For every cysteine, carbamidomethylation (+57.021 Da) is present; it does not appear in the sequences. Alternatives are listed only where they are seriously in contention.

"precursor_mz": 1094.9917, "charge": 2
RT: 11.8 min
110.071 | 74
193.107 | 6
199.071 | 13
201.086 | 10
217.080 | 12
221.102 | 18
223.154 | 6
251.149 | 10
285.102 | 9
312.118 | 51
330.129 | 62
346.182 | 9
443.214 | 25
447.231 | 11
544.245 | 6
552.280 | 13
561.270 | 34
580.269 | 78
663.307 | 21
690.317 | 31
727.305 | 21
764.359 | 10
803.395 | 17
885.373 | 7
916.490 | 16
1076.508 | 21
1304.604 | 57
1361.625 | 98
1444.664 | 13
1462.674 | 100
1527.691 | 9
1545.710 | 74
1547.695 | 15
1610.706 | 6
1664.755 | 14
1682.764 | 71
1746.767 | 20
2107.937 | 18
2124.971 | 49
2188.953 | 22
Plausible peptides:
1. [Acetyl]-ASEIHM[Oxidation]TGPMCLIENTNGR | 99%
Modified residues: acetylation on the N-terminus and oxidation on M6
Chemical formula: C88H145N27O32S3
Error: -1.0 ppm
Share of listed intensity explained: 87%
Cleavages seen: 14 of 18
Observed mass: 2187.969 Da
Ions assigned: 346.182 is y3, 447.231 is y4, 561.270 is y5, 690.317 is y6, 803.395 is y7, 916.490 is y8, 1076.508 is y9, 1304.604 is y11, 1361.625 is y12, 1462.674 is y13, 1746.767 is y15, 201.086 is b2, 330.129 is b3, 443.214 is b4, 580.269 is b5, 727.305 is b6, 885.373 is b8, 544.245 is y5-17, 1444.664 is y13-18, 1545.710 is y14-64, 1682.764 is y15-64, 312.118 is b3-18, 663.307 is b6-64, 764.359 is b7-64, 1610.706 is b14-18, 552.280 is a5, 199.071 is SE-18 internal, 217.080 is SE internal, 223.154 is IH-28 internal, 251.149 is IH internal, 285.102 is HM[Oxidation] internal, 110.071 is immonium H

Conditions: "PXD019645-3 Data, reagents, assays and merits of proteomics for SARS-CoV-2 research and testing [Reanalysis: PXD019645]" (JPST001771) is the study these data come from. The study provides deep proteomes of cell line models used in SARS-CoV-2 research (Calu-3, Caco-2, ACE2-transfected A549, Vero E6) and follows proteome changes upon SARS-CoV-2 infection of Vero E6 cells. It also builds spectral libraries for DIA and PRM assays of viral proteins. Recorded for this sample: material: cells. The proteins had been digested by trypsin. These spectra were measured on Orbitrap Fusion Lumos.